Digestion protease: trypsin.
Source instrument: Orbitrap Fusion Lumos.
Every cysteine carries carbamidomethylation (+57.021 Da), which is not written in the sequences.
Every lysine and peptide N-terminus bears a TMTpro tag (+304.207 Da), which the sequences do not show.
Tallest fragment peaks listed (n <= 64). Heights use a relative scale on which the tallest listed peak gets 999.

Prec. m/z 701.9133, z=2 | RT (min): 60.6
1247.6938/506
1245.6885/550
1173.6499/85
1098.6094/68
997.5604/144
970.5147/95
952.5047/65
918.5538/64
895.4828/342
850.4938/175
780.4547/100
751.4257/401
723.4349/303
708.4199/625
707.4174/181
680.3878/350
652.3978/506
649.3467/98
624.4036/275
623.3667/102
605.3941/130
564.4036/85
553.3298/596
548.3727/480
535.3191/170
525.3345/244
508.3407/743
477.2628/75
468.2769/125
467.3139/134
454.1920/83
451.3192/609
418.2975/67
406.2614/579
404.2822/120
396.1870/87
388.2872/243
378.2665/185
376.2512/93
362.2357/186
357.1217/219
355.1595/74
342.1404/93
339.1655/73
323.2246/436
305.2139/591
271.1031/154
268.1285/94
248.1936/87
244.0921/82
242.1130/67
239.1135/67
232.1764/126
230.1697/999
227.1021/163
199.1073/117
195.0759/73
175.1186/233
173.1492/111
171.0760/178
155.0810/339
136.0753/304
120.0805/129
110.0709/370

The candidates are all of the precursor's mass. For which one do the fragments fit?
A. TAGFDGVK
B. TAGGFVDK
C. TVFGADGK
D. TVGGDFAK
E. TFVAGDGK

Option E. Counting the matched b and y ions gives 4 for A, 4 for B, 10 for C, 4 for D and 14 for E.

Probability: 99%
Labelled peaks:
| m/z | ion |
|---|---|
| 120.0805 | Imm-F |
| 244.0921 | int(AGD) |
| 305.2139 | intact tag |
| 378.2665 | a1+ |
| 406.2614 | b1+ |
| 451.3192 | y1+ |
| 508.3407 | y2+ |
| 525.3345 | a2+ |
| 535.3191 | b2-H2O+ |
| 553.3298 | b2+ |
| 623.3667 | y3+ |
| 624.4036 | a3+ |
| 652.3978 | b3+ |
| 680.3878 | y4+ |
| 723.4349 | b4+ |
| 751.4257 | y5+ |
| 780.4547 | b5+ |
| 850.4938 | y6+ |
| 895.4828 | b6+ |
| 952.5047 | b7+ |
| 997.5604 | y7+ |